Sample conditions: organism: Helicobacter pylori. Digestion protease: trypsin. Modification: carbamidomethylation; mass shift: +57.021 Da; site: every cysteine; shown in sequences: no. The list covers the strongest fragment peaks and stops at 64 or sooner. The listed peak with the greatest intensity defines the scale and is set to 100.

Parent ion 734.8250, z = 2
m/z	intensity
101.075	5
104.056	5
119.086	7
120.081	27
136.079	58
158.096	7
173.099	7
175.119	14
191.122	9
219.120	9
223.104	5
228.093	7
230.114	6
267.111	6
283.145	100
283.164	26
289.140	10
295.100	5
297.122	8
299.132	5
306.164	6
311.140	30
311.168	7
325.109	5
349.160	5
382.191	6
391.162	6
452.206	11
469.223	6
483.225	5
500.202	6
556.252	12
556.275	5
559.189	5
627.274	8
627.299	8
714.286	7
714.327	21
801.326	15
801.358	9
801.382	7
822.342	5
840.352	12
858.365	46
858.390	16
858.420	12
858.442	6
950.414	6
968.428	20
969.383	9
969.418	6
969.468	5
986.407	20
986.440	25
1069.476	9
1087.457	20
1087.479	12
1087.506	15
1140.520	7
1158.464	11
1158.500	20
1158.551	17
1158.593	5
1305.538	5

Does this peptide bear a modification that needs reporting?
No, none.

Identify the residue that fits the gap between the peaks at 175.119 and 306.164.
The difference is 131.045, which corresponds to methionine (M), residue mass 131.040.

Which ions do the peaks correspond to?
175.119: y1+; 306.164: y2+; 469.223: y3+; 556.252: y4+; 627.299: y5+; 714.327: y6+; 801.358: y7+; 986.440: y9+; 1087.479: y10+; 311.140: b2+; 483.225: b4+; 968.428: y9-H2O+; 969.418: y9-NH3+; 1069.476: y10-H2O+; 1140.520: y11-H2O+; 283.145: a2+; 230.114: TQ internal; 120.081: imm. F

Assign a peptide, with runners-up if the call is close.
YFATQGSSASYMR - 99%

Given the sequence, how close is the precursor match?
theoretical_mz=734.8299; error=-6.7 ppm.